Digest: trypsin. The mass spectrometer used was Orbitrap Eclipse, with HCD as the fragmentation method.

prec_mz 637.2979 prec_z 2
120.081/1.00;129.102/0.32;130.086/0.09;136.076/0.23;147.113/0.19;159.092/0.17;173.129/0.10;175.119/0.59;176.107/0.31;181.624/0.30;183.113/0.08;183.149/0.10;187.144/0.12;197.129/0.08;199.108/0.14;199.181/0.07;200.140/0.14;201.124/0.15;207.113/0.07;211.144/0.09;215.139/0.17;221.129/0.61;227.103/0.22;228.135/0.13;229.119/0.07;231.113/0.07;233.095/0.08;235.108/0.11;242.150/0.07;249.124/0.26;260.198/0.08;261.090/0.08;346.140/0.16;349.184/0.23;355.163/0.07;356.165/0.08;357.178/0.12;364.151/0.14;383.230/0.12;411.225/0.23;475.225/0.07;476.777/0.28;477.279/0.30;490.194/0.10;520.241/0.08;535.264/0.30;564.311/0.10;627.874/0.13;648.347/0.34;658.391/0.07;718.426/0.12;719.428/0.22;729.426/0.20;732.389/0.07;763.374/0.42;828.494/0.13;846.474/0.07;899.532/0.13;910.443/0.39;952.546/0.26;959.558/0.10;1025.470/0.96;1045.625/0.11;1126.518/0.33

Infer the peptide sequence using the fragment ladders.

Precursor at m/z 637.2979 and 2+, hence neutral mass 1272.581 Da.

y series, read from the C-terminus, starting from water plus a proton (19.018):
y1 175.119: +156.101 = R
y3 349.184: +174.065 = tentatively S + S
y4 535.264: +186.080 = W
y5 648.347: +113.083 = L/I
y6 763.374: +115.027 = D
y7 910.443: +147.069 = F
y8 1025.470: +115.027 = D
y9 1126.518: +101.048 = T
Beyond the last y ion, up to the whole peptide (MH+): 147.07 = F

b-ion series, N-terminus onward, starting at 1.007 (a proton):
b2 249.124: +248.117 = a mass that would fit F + T
b3 364.151: +115.027 = D

These singly charged ions give only part of the sequence: FTDFDLW[174.065 Da]R. Read L as L or I.

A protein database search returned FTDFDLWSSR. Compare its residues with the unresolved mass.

SS weighs 174.064, for the gap of 174.065.
Whole peptide: calculated 1272.578 Da, measured 1272.581.

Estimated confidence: 0.99
Fragment ions: y1 175.119 | y3 349.184 | y4 535.264 | y5 648.347 | y6 763.374 | y7 910.443 | y8 1025.470 | y9 1126.518 | b2 249.124 | b3 364.151 | b2-H2O 231.113 | b3-H2O 346.140 | a2 221.129 | internal DL-CO 201.124 | internal DL 229.119 | imm. F 120.081 | imm. W 159.092